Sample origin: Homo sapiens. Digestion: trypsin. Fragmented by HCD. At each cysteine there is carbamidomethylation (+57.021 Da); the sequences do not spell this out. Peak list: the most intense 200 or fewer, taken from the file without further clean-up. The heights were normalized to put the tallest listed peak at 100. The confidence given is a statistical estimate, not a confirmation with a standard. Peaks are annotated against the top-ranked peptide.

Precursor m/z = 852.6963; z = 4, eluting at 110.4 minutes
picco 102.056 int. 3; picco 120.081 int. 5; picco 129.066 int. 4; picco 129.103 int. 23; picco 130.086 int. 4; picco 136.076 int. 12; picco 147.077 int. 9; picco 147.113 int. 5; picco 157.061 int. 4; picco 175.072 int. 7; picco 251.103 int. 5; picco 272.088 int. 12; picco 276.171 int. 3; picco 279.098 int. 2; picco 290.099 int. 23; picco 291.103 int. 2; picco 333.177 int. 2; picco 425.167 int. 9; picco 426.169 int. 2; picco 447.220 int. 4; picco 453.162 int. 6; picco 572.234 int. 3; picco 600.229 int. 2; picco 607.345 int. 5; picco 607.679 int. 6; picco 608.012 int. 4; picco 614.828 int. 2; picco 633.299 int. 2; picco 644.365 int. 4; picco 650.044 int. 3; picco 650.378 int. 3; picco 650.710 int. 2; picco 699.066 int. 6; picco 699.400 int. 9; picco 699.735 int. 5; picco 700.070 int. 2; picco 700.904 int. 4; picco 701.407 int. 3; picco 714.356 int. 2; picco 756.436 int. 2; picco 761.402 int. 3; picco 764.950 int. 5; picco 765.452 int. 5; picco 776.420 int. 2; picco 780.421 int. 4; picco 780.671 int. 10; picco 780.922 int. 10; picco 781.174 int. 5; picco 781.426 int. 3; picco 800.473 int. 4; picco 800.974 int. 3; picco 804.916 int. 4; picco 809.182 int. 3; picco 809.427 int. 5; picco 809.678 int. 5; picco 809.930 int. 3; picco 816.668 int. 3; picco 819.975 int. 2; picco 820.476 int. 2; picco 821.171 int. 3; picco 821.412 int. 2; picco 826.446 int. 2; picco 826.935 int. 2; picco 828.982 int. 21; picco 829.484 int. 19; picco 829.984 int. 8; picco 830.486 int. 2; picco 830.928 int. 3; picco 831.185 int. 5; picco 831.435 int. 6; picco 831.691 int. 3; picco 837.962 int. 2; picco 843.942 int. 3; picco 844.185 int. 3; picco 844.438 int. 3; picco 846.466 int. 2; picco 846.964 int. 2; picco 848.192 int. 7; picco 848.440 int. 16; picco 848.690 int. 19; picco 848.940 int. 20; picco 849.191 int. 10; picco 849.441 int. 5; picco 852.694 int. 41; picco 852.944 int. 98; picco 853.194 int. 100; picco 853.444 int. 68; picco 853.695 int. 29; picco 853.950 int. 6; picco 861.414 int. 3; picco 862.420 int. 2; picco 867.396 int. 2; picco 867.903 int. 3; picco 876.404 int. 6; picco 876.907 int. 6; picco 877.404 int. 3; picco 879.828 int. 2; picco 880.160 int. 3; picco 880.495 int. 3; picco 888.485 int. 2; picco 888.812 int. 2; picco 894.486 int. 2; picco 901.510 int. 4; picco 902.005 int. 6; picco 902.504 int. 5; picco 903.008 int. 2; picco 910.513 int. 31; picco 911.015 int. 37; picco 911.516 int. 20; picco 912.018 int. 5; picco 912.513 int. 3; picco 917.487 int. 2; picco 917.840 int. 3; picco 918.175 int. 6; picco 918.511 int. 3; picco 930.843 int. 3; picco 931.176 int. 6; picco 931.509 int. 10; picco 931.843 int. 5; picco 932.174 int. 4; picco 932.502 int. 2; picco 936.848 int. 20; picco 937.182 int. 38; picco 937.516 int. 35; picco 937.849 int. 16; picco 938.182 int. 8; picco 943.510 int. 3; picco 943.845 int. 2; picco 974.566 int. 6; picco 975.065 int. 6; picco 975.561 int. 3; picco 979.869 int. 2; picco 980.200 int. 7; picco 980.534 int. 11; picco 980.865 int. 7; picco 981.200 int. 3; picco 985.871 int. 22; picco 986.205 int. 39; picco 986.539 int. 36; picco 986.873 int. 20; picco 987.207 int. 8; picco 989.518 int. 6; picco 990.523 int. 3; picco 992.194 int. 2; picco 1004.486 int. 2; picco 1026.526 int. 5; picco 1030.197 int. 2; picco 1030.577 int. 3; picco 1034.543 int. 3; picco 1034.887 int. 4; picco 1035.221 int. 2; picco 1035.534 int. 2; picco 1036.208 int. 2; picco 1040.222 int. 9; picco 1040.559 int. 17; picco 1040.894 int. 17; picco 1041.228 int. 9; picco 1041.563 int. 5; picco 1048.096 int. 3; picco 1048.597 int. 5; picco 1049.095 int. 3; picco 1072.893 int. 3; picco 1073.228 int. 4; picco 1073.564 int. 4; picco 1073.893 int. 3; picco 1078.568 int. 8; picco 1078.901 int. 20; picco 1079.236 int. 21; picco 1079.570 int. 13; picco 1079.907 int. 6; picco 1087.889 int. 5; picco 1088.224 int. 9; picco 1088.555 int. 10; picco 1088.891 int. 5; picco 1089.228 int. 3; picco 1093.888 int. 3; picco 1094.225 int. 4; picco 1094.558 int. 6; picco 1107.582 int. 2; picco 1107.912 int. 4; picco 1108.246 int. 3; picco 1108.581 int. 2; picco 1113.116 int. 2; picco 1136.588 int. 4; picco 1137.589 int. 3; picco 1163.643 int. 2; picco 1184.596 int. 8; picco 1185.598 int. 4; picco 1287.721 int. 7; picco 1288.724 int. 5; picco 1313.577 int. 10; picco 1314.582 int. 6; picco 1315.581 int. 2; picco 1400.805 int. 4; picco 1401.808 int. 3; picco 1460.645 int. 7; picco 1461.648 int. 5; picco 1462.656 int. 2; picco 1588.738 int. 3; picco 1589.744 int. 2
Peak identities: 147.113 y1, 333.177 y3, 447.220 y4, 633.299 y5, 761.402 y6, 1030.577 y8, 1287.721 y11, 644.365 y11^2, 1400.805 y12, 700.904 y12^2, 764.950 y13^2, 800.473 y14^2, 828.982 y15^2, 910.513 y16^2, 607.345 y16^3, 974.566 y17^2, 650.044 y17^3, 1048.096 y18^2, 699.066 y18^3, 879.828 y23^3, 917.840 y24^3, 936.848 y25^3, 985.871 y26^3, 1040.222 y27^3, 780.421 y27^4, 1078.568 y28^3, 809.182 y28^4, 1107.582 y29^3, 175.072 b2, 290.099 b3, 453.162 b4, 600.229 b5, 1313.577 b12, 1460.645 b13, 1588.738 b14, 876.404 b15^2, 1004.486 b18^2, 1087.889 b29^3, 129.103 y1-H2O, 130.086 y1-NH3, 756.436 y13-NH3^2, 819.975 y15-H2O^2, 820.476 y15-NH3^2, 901.510 y16-H2O^2, 902.005 y16-NH3^2, 157.061 b2-H2O, 272.088 b3-H2O, 867.396 b15-H2O^2, 147.077 a2, 425.167 a4, 572.234 a5, 848.192 precursor-H2O^4, 848.440 precursor-NH3^4, 852.694 precursor^4, 1136.588 precursor^3, 129.066 internal GA, 251.103 internal DY-CO, 276.171 internal FK, 279.098 internal DY, 426.169 internal DYF, 102.056 immonium E, 120.081 immonium F, 136.076 immonium Y, 291.103 b3 M+1, 607.679 y16^3 M+1, 608.012 y16^3 M+2, 650.378 y17^3 M+1, 650.710 y17^3 M+2, 699.400 y18^3 M+1, 699.735 y18^3 M+2, 700.070 y18^3 M+3, 701.407 y12^2 M+1, 765.452 y13^2 M+1, 780.671 y27^4 M+1, 780.922 y27^4 M+2, 781.174 y27^4 M+3, 800.974 y14^2 M+1, 809.427 y28^4 M+1, 809.678 y28^4 M+2, 809.930 y28^4 M+3, 829.484 y15^2 M+1, 829.984 y15^2 M+2, 830.486 y15^2 M+3, 848.690 precursor-NH3^4 M+1, 848.940 precursor-NH3^4 M+2, 849.191 precursor-NH3^4 M+3, 852.944 precursor^4 M+1, 853.194 precursor^4 M+2, 853.444 precursor^4 M+3, 867.903 b15-H2O^2 M+1, 876.907 b15^2 M+1, 877.404 b15^2 M+2, 880.160 y23^3 M+1, 880.495 y23^3 M+2, 902.504 y16-NH3^2 M+1, 903.008 y16-NH3^2 M+2, 911.015 y16^2 M+1, 911.516 y16^2 M+2, 912.018 y16^2 M+3, 918.175 y24^3 M+1, 918.511 y24^3 M+2, 937.182 y25^3 M+1, 937.516 y25^3 M+2, 937.849 y25^3 M+3, 975.065 y17^2 M+1, 975.561 y17^2 M+2, 986.205 y26^3 M+1, 986.539 y26^3 M+2, 986.873 y26^3 M+3, 1040.559 y27^3 M+1, 1040.894 y27^3 M+2, 1041.228 y27^3 M+3, 1048.597 y18^2 M+1, 1049.095 y18^2 M+2, 1078.901 y28^3 M+1, 1079.236 y28^3 M+2, 1079.570 y28^3 M+3, 1088.224 b29^3 M+1, 1088.555 b29^3 M+2, 1088.891 b29^3 M+3, 1107.912 y29^3 M+1, 1108.246 y29^3 M+2, 1108.581 y29^3 M+3, 1288.724 y11 M+1, 1314.582 b12 M+1, 1315.581 b12 M+2, 1401.808 y12 M+1, 1461.648 b13 M+1, 1462.656 b13 M+2, 1589.744 b14 M+1
Candidate peptides:
1) SSDYFGNGRVTEFKYGAKLGTVIRKWNGEK	0.99
Mods: none
Formula: C154H235N43O45
Error: +4.1 ppm
Bonds covered: 21 of 29
Order taken from the database: G8-E12, G20-V22, I23-R24, G28-E29